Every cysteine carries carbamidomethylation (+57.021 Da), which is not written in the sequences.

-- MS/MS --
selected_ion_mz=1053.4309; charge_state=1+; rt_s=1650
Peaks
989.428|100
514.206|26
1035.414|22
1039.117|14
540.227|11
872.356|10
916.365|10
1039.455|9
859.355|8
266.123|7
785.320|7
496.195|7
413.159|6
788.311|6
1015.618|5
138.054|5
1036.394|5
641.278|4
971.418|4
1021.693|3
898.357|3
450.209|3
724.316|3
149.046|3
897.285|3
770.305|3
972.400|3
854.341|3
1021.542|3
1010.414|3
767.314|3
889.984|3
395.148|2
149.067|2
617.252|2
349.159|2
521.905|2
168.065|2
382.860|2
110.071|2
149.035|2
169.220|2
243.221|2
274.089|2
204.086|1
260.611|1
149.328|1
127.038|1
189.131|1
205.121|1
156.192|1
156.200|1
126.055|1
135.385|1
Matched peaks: 540.227 y5; 641.278 y6; 788.311 y7; 916.365 y8; 266.123 b2; 413.159 b3; 514.206 b4; 785.320 b7; 872.356 b8; 724.316 y7-CH4SO; 770.305 y7-H2O; 898.357 y8-H2O; 349.159 b3-CH4SO; 450.209 b4-CH4SO; 496.195 b4-H2O; 767.314 b7-H2O; 854.341 b8-H2O; 989.428 prec-CH4SO; 1035.414 prec-H2O; 1036.394 prec-NH3; 110.071 H immonium
Sequences that fit: {"HQM(ox)TPSSSY": "99%"}
PTMs: oxidation on M3 | Monoisotopic mass: 1052.4233 Da | Bond coverage: 6 of 8 | Measured neutral mass: 1052.424 Da | Residues the ladder does not order: P5-S7

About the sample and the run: Conditions of this sample: organism: Homo sapiens infected with Mycobacterium bovis BCG; strain: THP-1; material: macrophage-like cells (PMA-differentiated); treatment: infection with BCG-GFP; extract: HLA class I-bound peptides (W6/32 immunoprecipitation); fraction: pooled odd HPLC fractions. A protease was not used on the sample before the peptides were measured. For these measurements the instrument was Orbitrap Fusion Lumos.